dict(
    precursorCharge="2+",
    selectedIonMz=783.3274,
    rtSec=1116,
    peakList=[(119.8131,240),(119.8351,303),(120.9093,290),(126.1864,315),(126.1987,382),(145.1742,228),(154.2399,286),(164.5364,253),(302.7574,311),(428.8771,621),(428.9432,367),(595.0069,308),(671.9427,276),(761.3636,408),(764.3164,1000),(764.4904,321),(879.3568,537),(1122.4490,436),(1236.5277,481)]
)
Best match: NGSANGSVDGSNDESR (good, 90%)
Modifications: none
Precursor mass error: +3.4 ppm
Matched intensity: 33%
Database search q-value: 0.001
Protein's organism: Drosophila melanogaster
Observed mass: 1564.640 Da
Order taken from the database: N1-A4, G6-V8, G10-R16
Peak labels: 764.32: y7, 879.36: y8, 1236.53: y12, 1122.45: y11

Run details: The sample was sourced from Drosophila melanogaster. The sample: material: flight muscle. The peptides come from proteins digested with trypsin. Recorded with HCD fragmentation (instrument: Q Exactive HF).